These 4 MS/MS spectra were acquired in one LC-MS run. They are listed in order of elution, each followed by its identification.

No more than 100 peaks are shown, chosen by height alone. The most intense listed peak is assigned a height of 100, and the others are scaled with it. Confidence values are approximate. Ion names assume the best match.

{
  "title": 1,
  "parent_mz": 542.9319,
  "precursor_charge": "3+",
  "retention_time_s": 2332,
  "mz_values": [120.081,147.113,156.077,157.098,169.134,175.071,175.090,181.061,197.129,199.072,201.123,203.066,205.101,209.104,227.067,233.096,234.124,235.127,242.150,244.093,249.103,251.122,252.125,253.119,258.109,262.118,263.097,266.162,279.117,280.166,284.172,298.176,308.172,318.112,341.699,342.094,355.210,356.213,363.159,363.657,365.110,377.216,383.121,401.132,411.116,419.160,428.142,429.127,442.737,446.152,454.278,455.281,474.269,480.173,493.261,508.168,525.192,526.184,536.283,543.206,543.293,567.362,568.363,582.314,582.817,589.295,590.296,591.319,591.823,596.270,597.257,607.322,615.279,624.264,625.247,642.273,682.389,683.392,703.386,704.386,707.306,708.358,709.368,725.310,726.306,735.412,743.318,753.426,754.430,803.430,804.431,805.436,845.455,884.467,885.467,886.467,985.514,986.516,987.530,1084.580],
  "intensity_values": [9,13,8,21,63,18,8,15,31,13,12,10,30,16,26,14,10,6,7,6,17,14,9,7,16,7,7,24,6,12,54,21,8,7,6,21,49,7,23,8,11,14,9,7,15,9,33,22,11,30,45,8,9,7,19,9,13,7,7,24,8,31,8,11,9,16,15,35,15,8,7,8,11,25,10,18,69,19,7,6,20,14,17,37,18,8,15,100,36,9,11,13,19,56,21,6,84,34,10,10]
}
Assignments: 753.426 y7, 985.514 y9, 682.389 y6, 169.134 internal-PV-CO, 884.467 y8, 284.172 y2, 355.210 y3, 454.278 y4, 725.310 b7-H2O, 754.430 y7 13C, 591.319 y11++, 986.516 y9 13C, 428.142 b4-H2O, 567.362 y5, 197.129 internal-PV, 446.152 b4, 205.101 internal-TM-CO, 227.067 b2-NH3, 624.264 b6-H2O, 266.162 y2-H2O, 429.127 b4-NH3, 298.176 internal-PVT, 885.467 y8 13C, 342.094 b3-NH3, 493.261 y9++, 683.392 y6 13C, 642.273 b6, 726.306 b7-H2O 13C, 175.071 internal-DS-CO, 209.104 internal-AH, 591.823 y11++ 13C, 743.318 b7, 377.216 y7++, 233.096 internal-TM, 525.192 b5-H2O, 147.113 y1, 280.166 internal-PVT-H2O, 201.123 internal-VT, 582.314 y11-H2O++, 615.279 internal-PVTMAD, 442.737 y8++, 1084.580 y10, 987.530 y9 13C2, 625.247 b6-NH3, 203.066 internal-DS, 582.817 y11-H2O++ 13C, 419.160 internal-TMAD, 735.412 y7-H2O, 308.172 internal-VAH, 455.281 y4 13C, 568.363 y5 13C, 356.213 y3 13C, 526.184 b5-NH3, 318.112 internal-MAD, 886.467 y8 13C2, 244.093 b2, 341.699 y6++
Plausible peptides:
  QDDSPVTMADIVAHK - 0.99
PTMs: none
Species: Photorhabdus laumondii
Order taken from the database: Q1-D2, D3-S4

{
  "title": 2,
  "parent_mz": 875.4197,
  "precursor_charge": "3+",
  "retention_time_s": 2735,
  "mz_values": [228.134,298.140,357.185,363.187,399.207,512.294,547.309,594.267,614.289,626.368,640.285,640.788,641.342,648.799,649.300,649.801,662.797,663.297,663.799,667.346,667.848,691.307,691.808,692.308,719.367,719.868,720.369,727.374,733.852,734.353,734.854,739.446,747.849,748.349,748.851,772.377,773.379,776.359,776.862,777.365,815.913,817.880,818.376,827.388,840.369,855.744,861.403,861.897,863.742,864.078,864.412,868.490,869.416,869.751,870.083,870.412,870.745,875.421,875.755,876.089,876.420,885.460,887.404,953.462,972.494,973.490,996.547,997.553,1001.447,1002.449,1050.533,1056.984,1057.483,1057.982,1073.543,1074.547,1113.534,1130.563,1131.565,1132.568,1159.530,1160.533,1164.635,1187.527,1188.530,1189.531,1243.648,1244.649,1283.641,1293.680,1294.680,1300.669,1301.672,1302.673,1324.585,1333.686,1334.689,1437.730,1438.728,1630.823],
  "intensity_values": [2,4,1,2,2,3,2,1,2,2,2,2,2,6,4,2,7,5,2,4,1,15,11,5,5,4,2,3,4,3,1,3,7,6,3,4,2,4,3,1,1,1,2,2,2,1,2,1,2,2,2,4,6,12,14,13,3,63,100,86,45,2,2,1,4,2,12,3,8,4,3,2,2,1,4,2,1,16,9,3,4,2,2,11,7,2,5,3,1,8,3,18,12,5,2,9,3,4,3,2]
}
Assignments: 875.755 prec+++ 13C, 876.089 prec+++ 13C2, 875.421 prec+++, 876.420 prec+++ 13C3, 1300.669 y12, 1130.563 y10, 691.307 b11++, 870.083 prec-NH3+++ 13C, 870.412 prec-NH3+++ 13C2, 869.751 prec-NH3+++, 1301.672 y12 13C, 691.808 b11++ 13C, 1187.527 b9, 1131.565 y10 13C, 1001.447 b8, 662.797 b10++, 747.849 b12++, 1188.530 b9 13C, 748.349 b12++ 13C, 719.367 y13++, 663.297 b10++ 13C, 692.308 b11++ 13C2, 1302.673 y12 13C2, 1243.648 y11, 719.868 y13++ 13C, 972.494 y8, 772.377 y6, 1002.449 b8 13C, 1159.530 a9, 1437.730 y13, 1073.543 y9, 776.359 b13++, 870.745 prec-NH3+++ 13C3, 727.374 b6, 1244.649 y11 13C, 512.294 y4, 1132.568 y10 13C2, 776.862 b13++ 13C, 1438.728 y13 13C, 748.851 b12++ 13C2, 1057.483 b18++ 13C, 228.134 internal-GIG, 1160.533 a9 13C, 1189.531 b9 13C2, 614.289 b5, 973.490 y8 13C, 887.404 b7, 663.799 b10++ 13C2, 885.460 y7, 399.207 y3, 1074.547 y9 13C, 861.403 b15-H2O++, 720.369 y13++ 13C2, 1056.984 b18++, 1324.585 b10, 773.379 y6 13C, 641.342 y5, 818.376 b14-NH3++, 777.365 b13++ 13C2, 1057.982 b18++ 13C2, 357.185 b3, 861.897 b15-H2O++ 13C, 1283.641 y12-NH3, 594.267 b9++, 817.880 b14-H2O++, 1113.534 b19++
Plausible peptides:
  RAEQELC[+57.0215]NWHGIGTSIMEISHR - 0.99
PTMs: carbamidomethylation on C7
Species: Photorhabdus laumondii
Order taken from the database: R1-E3, Q4-E5, S20-R22
Probable co-eluting peptide: RLEVQLEQPAEPSVTDSSLALSKE (3+), giving 363.187 y3, 547.309 y5, 626.368 b5, 739.446 b6, 868.490 b7, 996.547 b8, 1050.533 y10, 1164.635 b10, 1293.680 b11, 1333.686 y13, 1630.823 y16

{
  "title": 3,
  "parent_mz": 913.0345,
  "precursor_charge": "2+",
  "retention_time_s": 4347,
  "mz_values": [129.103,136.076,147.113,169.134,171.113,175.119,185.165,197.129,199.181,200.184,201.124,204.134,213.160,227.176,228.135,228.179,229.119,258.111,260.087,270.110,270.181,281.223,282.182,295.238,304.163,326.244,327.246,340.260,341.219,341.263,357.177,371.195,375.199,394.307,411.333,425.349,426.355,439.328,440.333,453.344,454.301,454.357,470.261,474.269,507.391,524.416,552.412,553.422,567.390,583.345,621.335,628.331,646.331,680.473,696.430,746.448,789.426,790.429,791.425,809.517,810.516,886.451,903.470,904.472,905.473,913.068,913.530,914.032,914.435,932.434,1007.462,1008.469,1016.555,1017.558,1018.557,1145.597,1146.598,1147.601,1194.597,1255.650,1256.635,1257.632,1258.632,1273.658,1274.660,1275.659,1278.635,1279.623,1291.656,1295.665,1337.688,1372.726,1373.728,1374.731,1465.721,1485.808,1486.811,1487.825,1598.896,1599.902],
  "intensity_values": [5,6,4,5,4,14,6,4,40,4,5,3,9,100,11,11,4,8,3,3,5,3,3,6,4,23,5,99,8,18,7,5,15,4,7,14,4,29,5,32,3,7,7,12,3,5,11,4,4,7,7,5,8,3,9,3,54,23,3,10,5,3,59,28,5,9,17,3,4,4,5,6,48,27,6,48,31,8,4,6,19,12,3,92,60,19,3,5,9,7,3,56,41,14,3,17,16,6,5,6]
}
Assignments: 227.176 b2, 340.260 b3, 1273.658 y11, 1274.660 y11 13C, 903.470 y8, 1372.726 y12, 789.426 y7, 1145.597 y10, 1016.555 y9, 1373.728 y12 13C, 199.181 a2, 453.344 b4, 1146.598 y10 13C, 439.328 internal-ILLV, 904.472 y8 13C, 1017.558 y9 13C, 326.244 internal-LLV, 790.429 y7 13C, 1275.659 y11 13C2, 1256.635 y11-NH3, 341.263 b3 13C, 1485.808 y13, 1486.811 y13 13C, 375.199 y3, 175.119 y1, 1374.731 y12 13C2, 425.349 a4, 474.269 y4, 1257.632 y11-NH3 13C, 228.135 internal-VQ, 552.412 b5, 228.179 b2 13C, 809.517 b7, 213.160 internal-LV, 341.219 internal-LVQ, 1147.601 y10 13C2, 258.111 internal-QE, 621.335 y5, 470.261 internal-LVQE, 357.177 internal-VQE, 185.165 internal-LV-CO, 1255.650 y11-H2O, 1599.902 y14 13C, 1018.557 y9 13C2, 1487.825 y13 13C2, 1598.896 y14, 440.333 internal-ILLV 13C, 905.473 y8 13C2, 628.331 y11-H2O++, 371.195 internal-QEI, 810.516 b7 13C, 524.416 a5, 327.246 internal-LLV 13C, 200.184 a2 13C, 304.163 y2, 171.113 internal-VA, 553.422 b5 13C, 426.355 a4 13C, 886.451 y8-NH3, 1258.632 y11-NH3 13C2, 791.425 y7 13C2, 454.301 internal-LLVQ, 680.473 b6
Plausible peptides:
  LILLVQEINPAFVAER - 0.99
PTMs: none
Species: Photorhabdus laumondii
Order taken from the database: P10-A11

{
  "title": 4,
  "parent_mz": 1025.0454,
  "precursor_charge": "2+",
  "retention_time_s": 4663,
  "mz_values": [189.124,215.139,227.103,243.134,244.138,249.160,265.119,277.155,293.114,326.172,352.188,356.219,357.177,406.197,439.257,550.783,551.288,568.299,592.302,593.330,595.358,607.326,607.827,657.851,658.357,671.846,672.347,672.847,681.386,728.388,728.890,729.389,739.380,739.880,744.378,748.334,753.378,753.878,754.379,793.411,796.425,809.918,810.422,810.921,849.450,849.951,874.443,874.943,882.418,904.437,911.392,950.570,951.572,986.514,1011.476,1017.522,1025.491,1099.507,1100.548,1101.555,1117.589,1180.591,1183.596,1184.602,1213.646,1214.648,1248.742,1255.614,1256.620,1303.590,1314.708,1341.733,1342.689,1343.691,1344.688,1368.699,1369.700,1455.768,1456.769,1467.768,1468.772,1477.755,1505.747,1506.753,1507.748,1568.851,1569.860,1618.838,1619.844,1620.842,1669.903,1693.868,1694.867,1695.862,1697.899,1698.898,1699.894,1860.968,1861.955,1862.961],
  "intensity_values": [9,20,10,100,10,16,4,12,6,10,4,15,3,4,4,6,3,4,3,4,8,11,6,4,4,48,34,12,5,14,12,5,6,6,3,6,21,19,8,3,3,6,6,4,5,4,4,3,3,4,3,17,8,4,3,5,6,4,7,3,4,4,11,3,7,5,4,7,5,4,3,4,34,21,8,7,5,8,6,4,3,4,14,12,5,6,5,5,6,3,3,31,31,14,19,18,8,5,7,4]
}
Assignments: 243.134 b2, 1694.867 y15 13C, 1693.868 y15, 215.139 a2, 1697.899 b15, 1698.898 b15 13C, 950.570 b8, 249.160 internal-YI-CO, 356.219 b3, 728.388 b13++, 1695.862 y15 13C2, 277.155 internal-YI, 728.890 b13++ 13C, 244.138 b2 13C, 227.103 internal-PE, 326.172 internal-PEV, 189.124 y2, 951.572 b8 13C, 1699.894 b15 13C2, 595.358 internal-PEVLR, 1455.768 b13, 1368.699 y12, 1861.955 b16 13C, 1255.614 y11, 1568.851 b14, 1456.769 b13 13C, 293.114 internal-EY, 1569.860 b14 13C, 1369.700 y12 13C, 1860.968 b16, 681.386 b6, 849.450 b15++, 1256.620 y11 13C, 729.389 b13++ 13C2, 352.188 y3, 439.257 internal-IPEV, 1341.733 b11, 849.951 b15++ 13C, 1862.961 b16 13C2, 265.119 internal-EY-CO, 406.197 internal-LEY, 1099.507 y10, 1467.768 y13, 1669.903 a15, 357.177 internal-GGLE, 1468.772 y13 13C
Plausible peptides:
  IEIPEVLRPYMGGLEYIG - 0.99
PTMs: none
Species: Photorhabdus laumondii
Order taken from the database: I1-E2, P4-E5, P9-M11, I17-G18

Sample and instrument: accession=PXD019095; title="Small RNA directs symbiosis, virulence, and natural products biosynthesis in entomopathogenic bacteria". The origin of the sample is Photorhabdus laumondii. Protease for the digest: trypsin. Tandem mass spectra were obtained on Q Exactive.